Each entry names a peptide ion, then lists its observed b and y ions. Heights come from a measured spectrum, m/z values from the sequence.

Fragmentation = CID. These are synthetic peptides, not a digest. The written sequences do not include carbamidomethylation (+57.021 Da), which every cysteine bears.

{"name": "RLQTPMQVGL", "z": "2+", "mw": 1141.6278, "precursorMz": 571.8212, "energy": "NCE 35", "msms": [[189.123, 8, "y2"], [270.192, 2, "b2"], [288.192, 17, "y3"], [298.679, 1, "b5++"], [364.200, 1, "b6++"], [398.251, 14, "b3"], [416.250, 6, "y4"], [428.229, 10, "b7++"], [477.763, 100, "b8++"], [499.299, 29, "b4"], [506.274, 60, "b9++"], [547.291, 1, "y5"], [644.344, 24, "y6"], [727.392, 10, "b6"], [745.391, 11, "y7"], [855.451, 41, "b7"], [873.450, 1, "y8"], [954.519, 23, "b8"], [1011.540, 5, "b9"]]}

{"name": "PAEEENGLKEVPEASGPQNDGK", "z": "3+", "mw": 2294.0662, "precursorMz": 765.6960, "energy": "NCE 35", "msms": [[298.140, 4, "b3"], [319.161, 2, "y3"], [329.661, 4, "y6++"], [358.172, 3, "y7++"], [401.688, 2, "y8++"], [427.182, 7, "b4"], [433.204, 5, "y4"], [437.207, 2, "y9++"], [484.738, 3, "b9++"], [501.728, 2, "y10++"], [549.259, 32, "b10++"], [550.254, 74, "y11++"], [556.225, 5, "b5"], [561.263, 2, "y5"], [598.793, 48, "b11++"], [599.789, 11, "y12++"], [647.320, 4, "b12++"], [658.315, 18, "y6"], [664.310, 1, "y13++"], [670.268, 8, "b6"], [711.841, 19, "b13++"], [715.337, 23, "y7"], [727.289, 8, "b7"], [728.357, 17, "y14++"], [747.360, 100, "b14++"], [784.899, 2, "y15++"], [790.876, 8, "b15++"], [802.369, 24, "y8"], [813.410, 5, "y16++"], [819.386, 5, "b16++"], [840.373, 9, "b8"], [867.913, 1, "b17++"], [870.432, 6, "y17++"], [873.406, 16, "y9"], [931.942, 5, "b18++"], [934.953, 8, "y18++"], [968.468, 4, "b9"], [988.963, 2, "b19++"], [999.474, 7, "y19++"], [1002.449, 8, "y10"], [1046.477, 12, "b20++"], [1063.995, 10, "y20++"], [1074.988, 2, "b21++"], [1097.511, 6, "b10"], [1099.501, 84, "y11"], [1196.579, 35, "b11"], [1198.570, 7, "y12"], [1327.612, 2, "y13"]]}

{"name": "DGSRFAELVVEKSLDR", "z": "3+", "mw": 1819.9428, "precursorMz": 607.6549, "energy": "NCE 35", "msms": [[175.119, 8, "y1"], [290.146, 5, "y2"], [309.682, 11, "y5++"], [374.203, 5, "y6++"], [382.172, 5, "b7++"], [403.230, 13, "y3"], [416.189, 8, "b4"], [423.738, 29, "y7++"], [438.714, 18, "b8++"], [473.272, 16, "y8++"], [488.248, 16, "b9++"], [490.262, 100, "y4"], [529.814, 29, "y9++"], [537.783, 5, "b10++"], [563.257, 18, "b5"], [594.335, 5, "y10++"], [602.304, 13, "b11++"], [618.357, 50, "y5"], [634.294, 5, "b6"], [703.388, 5, "y12++"], [709.867, 11, "b13++"], [747.400, 76, "y6"], [763.337, 42, "b7"], [766.409, 8, "b14++"], [823.923, 63, "b15++"], [824.954, 11, "y14++"], [846.468, 66, "y7"], [876.421, 66, "b8"], [945.536, 11, "y8"], [975.489, 63, "b9"], [1074.558, 24, "b10"], [1203.600, 21, "b11"]]}

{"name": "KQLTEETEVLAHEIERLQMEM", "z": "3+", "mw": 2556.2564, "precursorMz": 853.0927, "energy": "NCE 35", "msms": [[410.141, 7, "y3"], [471.293, 3, "b4"], [600.335, 3, "b5"], [621.832, 7, "b11++"], [651.284, 7, "y5"], [658.310, 20, "y10++"], [690.362, 17, "b12++"], [693.829, 7, "y11++"], [729.378, 7, "b6"], [750.371, 10, "y12++"], [754.883, 50, "b13++"], [799.905, 10, "y13++"], [807.385, 20, "y6"], [811.425, 20, "b14++"], [830.425, 7, "b7"], [875.947, 7, "b15++"], [914.950, 17, "y15++"], [936.428, 23, "y7"], [953.997, 20, "b16++"], [959.468, 13, "b8"], [979.471, 20, "y16++"], [1010.539, 43, "b17++"], [1043.993, 10, "y17++"], [1049.512, 33, "y8"], [1058.536, 13, "b9"], [1074.568, 80, "b18++"], [1094.517, 53, "y18++"], [1140.089, 20, "b19++"], [1151.059, 100, "y19++"], [1171.620, 7, "b10"], [1178.554, 27, "y9"], [1204.610, 13, "b20++"], [1215.088, 90, "y20++"], [1242.658, 23, "b11"], [1315.613, 23, "y10"], [1386.650, 10, "y11"], [1499.734, 7, "y12"]]}

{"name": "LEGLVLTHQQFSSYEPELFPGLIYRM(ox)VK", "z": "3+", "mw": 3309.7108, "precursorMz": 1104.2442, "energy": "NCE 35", "msms": [[413.239, 6, "b4"], [496.282, 3, "b9++"], [512.308, 8, "b5"], [546.815, 25, "y9++"], [620.350, 14, "y10++"], [625.392, 3, "b6"], [633.846, 6, "b11++"], [676.892, 17, "y11++"], [677.362, 3, "b12++"], [712.381, 14, "y5"], [720.878, 3, "b13++"], [726.440, 6, "b7"], [741.413, 3, "y12++"], [789.939, 100, "y13++"], [802.409, 6, "b14++"], [825.465, 14, "y6"], [854.461, 14, "y14++"], [863.499, 17, "b8"], [866.931, 17, "b15++"], [915.457, 6, "b16++"], [935.992, 8, "y15++"], [938.549, 6, "y7"], [979.508, 19, "y16++"], [991.557, 28, "b9"], [995.571, 14, "y8"], [1023.024, 11, "y17++"], [1036.520, 19, "b18++"], [1092.623, 94, "y9"], [1110.055, 6, "b19++"], [1119.616, 17, "b10"], [1158.581, 3, "b20++"], [1160.588, 19, "y19++"], [1187.092, 8, "b21++"], [1224.617, 28, "y20++"], [1239.692, 33, "y10"], [1243.634, 6, "b22++"], [1266.684, 19, "b11"], [1293.146, 19, "y21++"], [1343.670, 94, "y22++"], [1352.776, 6, "y11"], [1353.716, 17, "b12"], [1400.212, 78, "y23++"], [1440.748, 8, "b13"], [1459.758, 6, "b25++"], [1481.818, 6, "y12"], [1534.799, 6, "y26++"], [1578.871, 31, "y13"], [1603.812, 11, "b14"], [1707.914, 6, "y14"], [1732.854, 42, "b15"], [1958.949, 3, "b17"]]}

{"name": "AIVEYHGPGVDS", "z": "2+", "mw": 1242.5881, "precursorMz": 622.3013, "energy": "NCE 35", "msms": [[185.128, 5, "b2"], [221.077, 10, "y2"], [284.197, 9, "b3"], [385.695, 2, "b7++"], [413.239, 8, "b4"], [434.222, 2, "b8++"], [462.732, 4, "b9++"], [474.219, 3, "y5"], [480.707, 3, "y9++"], [512.267, 23, "b10++"], [530.241, 59, "y10++"], [531.241, 34, "y6"], [569.780, 100, "b11++"], [576.303, 7, "b5"], [586.783, 8, "y11++"], [668.300, 9, "y7"], [713.362, 5, "b6"], [770.383, 3, "b7"], [831.363, 33, "y8"], [924.457, 4, "b9"], [960.406, 37, "y9"], [1023.526, 38, "b10"], [1059.474, 37, "y10"], [1138.553, 1, "b11"]]}

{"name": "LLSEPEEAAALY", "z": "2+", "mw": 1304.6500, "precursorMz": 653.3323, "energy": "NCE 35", "msms": [[295.165, 26, "y2"], [366.202, 8, "y3"], [443.250, 5, "b4"], [508.277, 8, "y5"], [540.303, 5, "b5"], [637.319, 3, "y6"], [798.388, 8, "b7"], [863.415, 10, "y8"], [869.425, 8, "b8"], [940.462, 26, "b9"], [1011.499, 100, "b10"], [1124.583, 28, "b11"]]}